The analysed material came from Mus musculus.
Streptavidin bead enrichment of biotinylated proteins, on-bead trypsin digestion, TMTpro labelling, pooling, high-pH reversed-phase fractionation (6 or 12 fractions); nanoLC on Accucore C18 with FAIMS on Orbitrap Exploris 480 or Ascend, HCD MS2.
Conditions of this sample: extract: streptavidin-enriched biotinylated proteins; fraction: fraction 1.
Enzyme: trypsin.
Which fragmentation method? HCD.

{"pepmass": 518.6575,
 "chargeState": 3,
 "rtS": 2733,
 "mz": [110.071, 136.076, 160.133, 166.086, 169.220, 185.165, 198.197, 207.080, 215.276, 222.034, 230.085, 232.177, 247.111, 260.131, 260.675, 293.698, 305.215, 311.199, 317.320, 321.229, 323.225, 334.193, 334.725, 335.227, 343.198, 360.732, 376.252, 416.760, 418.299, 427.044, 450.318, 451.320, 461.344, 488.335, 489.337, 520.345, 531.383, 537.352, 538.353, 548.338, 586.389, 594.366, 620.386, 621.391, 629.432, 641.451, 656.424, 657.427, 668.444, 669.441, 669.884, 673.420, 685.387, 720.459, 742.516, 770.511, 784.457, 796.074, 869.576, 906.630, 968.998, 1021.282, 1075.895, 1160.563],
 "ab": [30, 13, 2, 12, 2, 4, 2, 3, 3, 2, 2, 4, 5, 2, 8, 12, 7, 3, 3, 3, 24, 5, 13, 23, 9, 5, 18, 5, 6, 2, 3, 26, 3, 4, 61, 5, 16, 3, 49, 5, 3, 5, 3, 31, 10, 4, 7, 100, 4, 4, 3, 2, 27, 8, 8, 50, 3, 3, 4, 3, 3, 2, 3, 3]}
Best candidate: [TMTpro]-ALPALVM[Oxidation]SK[TMTpro], 99%
Elemental formula: C58[13C]14H126N12[15N]4O18S; Precursor mass error: -0.1 ppm; Explained intensity: 63%; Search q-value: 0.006; Protein match: Large ribosomal subunit protein uL4 (Rpl4, Q9D8E6); Protein positions: 132-140; Precursor neutral mass: 1552.951 Da; Termini: one end was not made by the enzyme; Residues whose order the peaks leave open: none
Fragment matches: 657.427 (b4), 489.337 (b2), 770.511 (b5), 538.353 (y2), 621.391 (y3-CH4SO), 685.387 (y3), 451.320 (y1), 376.252 (b1), 629.432 (a4), 343.198 (y3^2), 720.459 (y4-CH4SO), 260.675 (y2-H2O^2), 742.516 (a5), 305.215 (whole tag), 334.193 (y3-H2O^2), 247.111 (internal VM[Oxidation]), 520.345 (y2-H2O), 869.576 (b6), 311.199 (y3-CH4SO^2), 586.389 (b3), 784.457 (y4), 461.344 (a2)